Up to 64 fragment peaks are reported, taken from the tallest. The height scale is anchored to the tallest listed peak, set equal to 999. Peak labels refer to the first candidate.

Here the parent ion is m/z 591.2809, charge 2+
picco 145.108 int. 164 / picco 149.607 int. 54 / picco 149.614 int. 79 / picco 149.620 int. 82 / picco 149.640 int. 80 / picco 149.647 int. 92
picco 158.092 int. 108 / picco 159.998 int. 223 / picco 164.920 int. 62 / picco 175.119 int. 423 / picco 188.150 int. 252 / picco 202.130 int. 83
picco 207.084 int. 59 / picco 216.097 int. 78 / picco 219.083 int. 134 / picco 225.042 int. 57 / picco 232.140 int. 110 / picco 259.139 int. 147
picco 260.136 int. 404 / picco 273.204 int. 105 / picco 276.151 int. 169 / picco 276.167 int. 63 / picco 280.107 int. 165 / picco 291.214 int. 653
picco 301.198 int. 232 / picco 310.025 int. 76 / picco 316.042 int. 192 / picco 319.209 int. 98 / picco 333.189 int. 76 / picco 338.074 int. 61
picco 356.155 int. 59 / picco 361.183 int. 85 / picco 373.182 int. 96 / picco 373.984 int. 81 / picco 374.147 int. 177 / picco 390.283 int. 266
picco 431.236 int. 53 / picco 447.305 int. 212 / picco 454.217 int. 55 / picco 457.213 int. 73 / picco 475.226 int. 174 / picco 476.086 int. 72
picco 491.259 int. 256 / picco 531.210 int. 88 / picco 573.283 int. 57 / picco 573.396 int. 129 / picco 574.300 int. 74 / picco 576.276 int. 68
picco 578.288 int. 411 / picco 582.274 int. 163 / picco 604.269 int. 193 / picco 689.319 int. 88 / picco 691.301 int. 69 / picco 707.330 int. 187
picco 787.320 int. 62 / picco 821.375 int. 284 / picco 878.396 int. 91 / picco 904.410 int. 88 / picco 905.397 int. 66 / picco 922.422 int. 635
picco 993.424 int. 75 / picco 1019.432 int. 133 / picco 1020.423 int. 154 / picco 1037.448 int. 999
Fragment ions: 175.119 is y1 +R | 276.167 is y2 +T | 491.259 is y4 +TN | 578.288 is y5 +S | 707.330 is y6 +E | 821.375 is y7 +N | 922.422 is y8 +T | 260.136 is b1 +(itraq4)-D | 361.183 is b2 +T | 475.226 is b3 +N | 604.269 is b4 +E | 691.301 is b5 +S | 158.092 is y1-NH3 | 259.139 is y2-NH3 | 373.182 is y3-NH3 | 689.319 is y6-H2O | 904.410 is y8-H2O | 905.397 is y8-NH3 | 457.213 is b3-H2O | 232.140 is a1 | 333.189 is a2 | 576.276 is a4 | 582.274 is precursor-H2O^2+ | 216.097 is int TN | 145.108 is tag ion
Candidates:
1. (itraq4)-DTNESTNTR (near certain)
Mods: an iTRAQ 4-plex tag on the N-terminus
Theoretical neutral mass: 1180.5442 Da
Precursor error: +2.6 ppm
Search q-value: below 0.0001
Protein: Transmembrane emp24 domain-containing protein 10 (Tmed10, Q9D1D4)
Protein's organism: Mus musculus
Precursor neutral mass: 1180.547 Da
Residues whose order the peaks leave open: T6-N7

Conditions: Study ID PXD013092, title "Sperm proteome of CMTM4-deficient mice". The sample originates from Mus musculus. Sample details: material: sperm; itraq mix: Cmtm4 knockout and wild type. The proteins had been digested by trypsin. Instrument used: Q Exactive.